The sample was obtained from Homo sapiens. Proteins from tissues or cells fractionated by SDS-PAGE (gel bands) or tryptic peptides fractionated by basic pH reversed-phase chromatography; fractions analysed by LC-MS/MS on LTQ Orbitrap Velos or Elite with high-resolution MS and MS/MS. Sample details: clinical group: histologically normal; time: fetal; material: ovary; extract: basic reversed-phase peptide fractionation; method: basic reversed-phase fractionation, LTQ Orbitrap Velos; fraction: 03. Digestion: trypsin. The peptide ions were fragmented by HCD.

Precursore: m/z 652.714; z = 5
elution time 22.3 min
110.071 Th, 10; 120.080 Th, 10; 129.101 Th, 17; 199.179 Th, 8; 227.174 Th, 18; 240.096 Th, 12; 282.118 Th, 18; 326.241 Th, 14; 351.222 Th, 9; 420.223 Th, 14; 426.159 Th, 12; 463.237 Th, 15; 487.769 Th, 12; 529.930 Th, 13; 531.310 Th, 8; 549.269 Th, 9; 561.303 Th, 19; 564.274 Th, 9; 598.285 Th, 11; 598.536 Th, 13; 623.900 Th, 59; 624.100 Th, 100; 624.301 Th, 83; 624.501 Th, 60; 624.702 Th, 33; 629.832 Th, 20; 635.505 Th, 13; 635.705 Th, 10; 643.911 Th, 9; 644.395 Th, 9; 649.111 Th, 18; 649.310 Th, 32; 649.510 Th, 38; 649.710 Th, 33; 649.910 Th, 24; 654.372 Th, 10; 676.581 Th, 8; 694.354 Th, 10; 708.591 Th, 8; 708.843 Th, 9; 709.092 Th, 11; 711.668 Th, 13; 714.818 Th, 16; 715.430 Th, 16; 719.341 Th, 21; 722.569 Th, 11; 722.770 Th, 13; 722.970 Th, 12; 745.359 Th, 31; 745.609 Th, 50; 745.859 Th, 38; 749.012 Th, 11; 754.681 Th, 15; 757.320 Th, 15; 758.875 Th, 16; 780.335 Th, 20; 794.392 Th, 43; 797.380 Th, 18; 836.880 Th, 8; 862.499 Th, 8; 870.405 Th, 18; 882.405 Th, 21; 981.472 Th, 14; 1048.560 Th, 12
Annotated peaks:
y5²⁺	351.222
y8²⁺ +GSE	487.769
y9²⁺ +F	561.303
y10²⁺ +H	629.832
y10³⁺	420.223
y11²⁺ +E	694.354
y11³⁺	463.237
y12²⁺ +E	758.875
y13²⁺ +A	794.392
y13³⁺	529.930
y18³⁺	711.668
y19³⁺ +E	754.681
y20³⁺ +K	797.380
y26⁵⁺	623.900
b3 +SGH	282.118
b7	757.320
b8 +I	870.405
b10²⁺ +KE	564.274
b13²⁺ +GED	714.818
b14²⁺ +M	780.335
b15²⁺ +I	836.880
b9-NH3	981.472
precursor-H2O⁵⁺	649.111
precursor-NH3⁵⁺	649.310
Imm-H	110.071
Imm-F	120.080
y26⁵⁺ iso1	624.100
y26⁵⁺ iso2	624.301
y26⁵⁺ iso3	624.501
precursor-NH3⁵⁺ iso1	649.510
precursor-NH3⁵⁺ iso2	649.710
precursor-NH3⁵⁺ iso3	649.910
Sequence: SGHFEQAIKEGEDMIAEEHFGSEKIRER
How sure: confident
Mods: none | Calculated monoisotopic mass: 3258.5364 Da | Intensity explained: 62% | Bonds covered: 15 of 27 | Source protein: Spectrin beta chain, non-erythrocytic 1 (SPTBN1, Q01082) | Location: 691-718 | Organism: Homo sapiens | Observed mass: 3258.534 Da